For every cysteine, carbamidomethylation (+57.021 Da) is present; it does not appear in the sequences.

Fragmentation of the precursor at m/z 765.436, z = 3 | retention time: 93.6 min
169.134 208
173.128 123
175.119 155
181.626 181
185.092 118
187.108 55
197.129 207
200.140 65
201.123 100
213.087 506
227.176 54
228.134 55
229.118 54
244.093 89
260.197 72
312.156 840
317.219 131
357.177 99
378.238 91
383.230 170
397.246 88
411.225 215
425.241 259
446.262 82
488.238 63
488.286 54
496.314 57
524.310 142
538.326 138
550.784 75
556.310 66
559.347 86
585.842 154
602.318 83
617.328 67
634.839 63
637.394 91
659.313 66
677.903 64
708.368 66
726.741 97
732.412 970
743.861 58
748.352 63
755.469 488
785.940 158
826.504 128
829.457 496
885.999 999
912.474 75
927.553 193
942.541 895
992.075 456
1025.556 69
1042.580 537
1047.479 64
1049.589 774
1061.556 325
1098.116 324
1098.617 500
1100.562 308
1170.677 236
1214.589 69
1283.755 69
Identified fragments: 260.20 -> y2, 317.22 -> y3, 446.26 -> y4, 559.35 -> y5, 755.47 -> y7, 378.24 -> y7(2+), 826.50 -> y8, 927.55 -> y9, 1042.58 -> y10, 1170.68 -> y11, 585.84 -> y11(2+), 1283.76 -> y12, 677.90 -> y13(2+), 785.94 -> y15(2+), 829.46 -> y16(2+), 886.00 -> y17(2+), 942.54 -> y18(2+), 992.08 -> y19(2+), 1049.59 -> y20(2+), 1098.12 -> y21(2+), 732.41 -> y21(3+), 197.13 -> b2, 312.16 -> b3, 411.23 -> b4, 524.31 -> b5, 637.39 -> b6, 1025.56 -> y10-17, 169.13 -> a2, 383.23 -> a4, 496.31 -> a5, 173.13 -> internal LS-28, 185.09 -> internal PD-28, 201.12 -> internal LS, 213.09 -> internal PD, 227.18 -> internal IL, 425.24 -> internal PDVI, 538.33 -> internal PDVIL, 1098.62 -> y21(2+) iso1
Rank 1: VPDVILSSEALKDTAPVLEGLK
Conf.: 99%
Modifications: none; Elemental formula: C103H176N24O34; Theoretical neutral mass: 2293.2781 Da; Bonds covered: 18 of 21; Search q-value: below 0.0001; Observed mass: 2293.286 Da; Residues the ladder does not order: S8-E9, P16-V17, L21-K22

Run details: This one is from Cricetulus griseus. Conditions of this sample: strain: CHO-K1GS (non-antibody producing); material: cell pellet; medium: CD FortiCHO with 4 mM L-glutamine; treatment: cycloheximide before harvest; dose: 100 µg/ml for 5 min; time: 96 h (exponential phase). Protease: trypsin. Instrument: Orbitrap Eclipse (fragmentation by HCD).